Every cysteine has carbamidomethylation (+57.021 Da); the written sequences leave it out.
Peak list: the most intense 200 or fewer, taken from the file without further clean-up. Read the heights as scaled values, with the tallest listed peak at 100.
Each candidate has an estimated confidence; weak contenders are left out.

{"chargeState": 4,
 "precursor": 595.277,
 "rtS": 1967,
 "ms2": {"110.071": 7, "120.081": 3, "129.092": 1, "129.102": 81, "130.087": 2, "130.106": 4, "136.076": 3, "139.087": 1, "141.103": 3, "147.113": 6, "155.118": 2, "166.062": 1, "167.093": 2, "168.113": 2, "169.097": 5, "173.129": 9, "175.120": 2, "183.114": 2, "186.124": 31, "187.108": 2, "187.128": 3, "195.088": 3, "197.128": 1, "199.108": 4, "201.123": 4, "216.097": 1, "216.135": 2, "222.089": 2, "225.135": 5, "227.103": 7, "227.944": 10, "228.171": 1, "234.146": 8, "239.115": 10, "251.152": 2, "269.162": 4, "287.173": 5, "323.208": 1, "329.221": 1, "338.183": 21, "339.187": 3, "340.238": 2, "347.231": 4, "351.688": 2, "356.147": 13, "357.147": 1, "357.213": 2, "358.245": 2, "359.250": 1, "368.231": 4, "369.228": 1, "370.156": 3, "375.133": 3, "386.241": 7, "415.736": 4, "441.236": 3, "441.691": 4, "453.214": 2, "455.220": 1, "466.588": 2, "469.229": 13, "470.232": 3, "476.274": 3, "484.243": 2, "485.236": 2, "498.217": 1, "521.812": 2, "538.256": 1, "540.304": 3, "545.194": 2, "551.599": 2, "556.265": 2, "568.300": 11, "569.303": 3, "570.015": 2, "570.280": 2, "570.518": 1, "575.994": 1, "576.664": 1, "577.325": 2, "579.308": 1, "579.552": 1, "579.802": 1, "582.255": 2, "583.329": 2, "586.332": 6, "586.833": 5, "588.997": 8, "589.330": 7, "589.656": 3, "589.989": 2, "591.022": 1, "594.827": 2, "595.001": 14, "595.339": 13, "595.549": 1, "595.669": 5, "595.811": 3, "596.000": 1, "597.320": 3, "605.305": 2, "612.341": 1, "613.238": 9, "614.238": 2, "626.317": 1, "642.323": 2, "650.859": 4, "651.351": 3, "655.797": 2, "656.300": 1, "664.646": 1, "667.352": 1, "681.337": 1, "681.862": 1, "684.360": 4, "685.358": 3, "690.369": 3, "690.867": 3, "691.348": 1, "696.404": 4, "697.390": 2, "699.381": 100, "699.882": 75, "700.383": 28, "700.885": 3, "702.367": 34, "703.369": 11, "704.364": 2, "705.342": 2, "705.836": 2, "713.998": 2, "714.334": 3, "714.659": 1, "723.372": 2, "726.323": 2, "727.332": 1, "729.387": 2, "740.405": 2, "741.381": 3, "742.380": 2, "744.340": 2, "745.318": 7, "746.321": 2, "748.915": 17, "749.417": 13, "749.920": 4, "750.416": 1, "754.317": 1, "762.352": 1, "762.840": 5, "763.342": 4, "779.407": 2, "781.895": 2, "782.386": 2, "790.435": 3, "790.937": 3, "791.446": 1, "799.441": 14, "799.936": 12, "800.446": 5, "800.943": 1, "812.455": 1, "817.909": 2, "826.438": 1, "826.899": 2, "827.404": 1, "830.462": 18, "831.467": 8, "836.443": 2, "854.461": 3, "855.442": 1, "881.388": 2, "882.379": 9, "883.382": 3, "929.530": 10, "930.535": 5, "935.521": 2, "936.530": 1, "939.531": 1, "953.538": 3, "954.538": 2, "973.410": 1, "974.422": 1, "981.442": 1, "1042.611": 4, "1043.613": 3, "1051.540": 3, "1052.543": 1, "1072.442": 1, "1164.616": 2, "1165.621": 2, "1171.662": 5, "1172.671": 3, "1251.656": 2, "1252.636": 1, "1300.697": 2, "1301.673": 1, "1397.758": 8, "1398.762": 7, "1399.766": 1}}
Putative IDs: {"THMQDLKDVTNNVHYEN[Deamidated]YR": 0.90}
Mods: deamidation on N17
Calculated mass: 2377.0757 Da
Stretches of unproven order: T10-N12
Ions assigned:
| m/z | ion |
|---|---|
| 110.071 | immonium H |
| 136.076 | immonium Y |
| 175.120 | y1 |
| 239.115 | b2 |
| 338.183 | y2 |
| 339.187 | y2 13C |
| 370.156 | b3 |
| 441.691 | y6^2 |
| 453.214 | y3 |
| 485.236 | b8^2 |
| 498.217 | b4 |
| 551.599 | y13^3 |
| 570.015 | y18^4 |
| 582.255 | y4 |
| 591.022 | prec-17^4 |
| 613.238 | b5 |
| 614.238 | b5 13C |
| 655.797 | y10^2 |
| 656.300 | y10^2 13C |
| 713.998 | y17^3 |
| 714.334 | y17^3 13C |
| 726.323 | b6 |
| 727.332 | b6 13C |
| 745.318 | y5 |
| 746.321 | y5 13C |
| 754.317 | y12-17^2 |
| 762.840 | y12^2 |
| 763.342 | y12^2 13C |
| 826.899 | y13^2 |
| 827.404 | y13^2 13C |
| 882.379 | y6 |
| 883.382 | y6 13C |
| 981.442 | y7 |

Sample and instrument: Organisms in this study: Mus musculus and Heterocephalus glaber. Sample details: extract: in-gel tryptic digest. Protease: trypsin. Fragmentation: HCD; instrument: Orbitrap Exploris 480.